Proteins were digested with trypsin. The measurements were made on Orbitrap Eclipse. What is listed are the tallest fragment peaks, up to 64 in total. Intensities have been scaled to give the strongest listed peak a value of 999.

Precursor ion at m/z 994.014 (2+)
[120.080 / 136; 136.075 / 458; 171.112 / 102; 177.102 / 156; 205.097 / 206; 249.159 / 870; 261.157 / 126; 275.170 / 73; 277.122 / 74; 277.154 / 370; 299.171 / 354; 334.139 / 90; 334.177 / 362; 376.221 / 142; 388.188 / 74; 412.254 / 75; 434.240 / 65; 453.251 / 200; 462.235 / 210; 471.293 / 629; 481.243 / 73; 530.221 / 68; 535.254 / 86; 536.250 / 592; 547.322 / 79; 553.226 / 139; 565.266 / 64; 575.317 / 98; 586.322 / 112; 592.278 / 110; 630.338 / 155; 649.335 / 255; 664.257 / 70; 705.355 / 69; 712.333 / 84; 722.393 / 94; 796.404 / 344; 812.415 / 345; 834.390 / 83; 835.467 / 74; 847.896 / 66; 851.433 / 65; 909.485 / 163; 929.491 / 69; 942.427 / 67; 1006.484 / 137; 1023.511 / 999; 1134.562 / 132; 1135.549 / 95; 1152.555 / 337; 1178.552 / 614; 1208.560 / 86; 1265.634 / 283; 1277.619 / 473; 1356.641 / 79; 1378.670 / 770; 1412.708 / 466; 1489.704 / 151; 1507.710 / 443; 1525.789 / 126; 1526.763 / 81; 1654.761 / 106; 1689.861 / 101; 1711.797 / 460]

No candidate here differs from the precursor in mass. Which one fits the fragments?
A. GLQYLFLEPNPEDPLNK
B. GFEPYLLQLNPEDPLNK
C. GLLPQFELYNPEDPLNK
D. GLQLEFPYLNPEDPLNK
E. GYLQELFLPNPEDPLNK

A: GLQYLFLEPNPEDPLNK. Per candidate, the matched b and y ions number 15 for A, 6 for B, 5 for C, 7 for D and 9 for E.

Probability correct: 0.99
Peak annotations:
m/z 120.080: Imm-F
m/z 136.075: Imm-Y
m/z 171.112: b2
m/z 261.157: y2
m/z 299.171: b3
m/z 434.240: a4
m/z 462.235: b4
m/z 471.293: y4
m/z 547.322: a5
m/z 553.226: internal-PNPED
m/z 575.317: b5
m/z 586.322: y5
m/z 705.355: b6-NH3
m/z 722.393: b6
m/z 812.415: y7
m/z 835.467: b7
m/z 1006.484: y9-NH3
m/z 1023.511: y9
m/z 1152.555: y10
m/z 1265.634: y11
m/z 1412.708: y12
m/z 1525.789: y13